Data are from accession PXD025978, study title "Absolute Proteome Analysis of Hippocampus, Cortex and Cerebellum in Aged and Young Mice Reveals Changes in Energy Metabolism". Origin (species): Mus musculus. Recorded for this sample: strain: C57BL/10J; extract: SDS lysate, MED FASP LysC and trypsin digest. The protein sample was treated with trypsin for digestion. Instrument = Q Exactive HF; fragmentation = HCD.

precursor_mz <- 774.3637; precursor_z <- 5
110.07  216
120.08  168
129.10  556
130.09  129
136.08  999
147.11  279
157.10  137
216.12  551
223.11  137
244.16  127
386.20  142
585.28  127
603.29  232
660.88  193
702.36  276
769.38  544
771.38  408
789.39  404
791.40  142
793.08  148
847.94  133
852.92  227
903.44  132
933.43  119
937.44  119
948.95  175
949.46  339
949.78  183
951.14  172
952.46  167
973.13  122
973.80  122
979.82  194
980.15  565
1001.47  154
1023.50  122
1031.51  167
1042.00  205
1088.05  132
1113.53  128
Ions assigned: y1+ +K at 147.11, y9+ at 1113.53, y14++ at 852.92, y17++ +HGC at 1001.47, b5+ at 603.29, b6+ +V at 702.36, b7+ +S at 789.39, b8+ +Y at 952.46, b9+ +A at 1023.50, y1-H2O+ at 129.10, y1-NH3+ at 130.09, b5-H2O+ at 585.28, b7-H2O+ at 771.38, b7-H2O++ at 386.20, Imm-H at 110.07, Imm-F at 120.08, Imm-Y at 136.08
Candidate: REVMSVSYASTNLEWLHGCPPPYHTFEEPTYVK [0.90]
Modifications: none; Elemental formula: C176H255N43O52S2; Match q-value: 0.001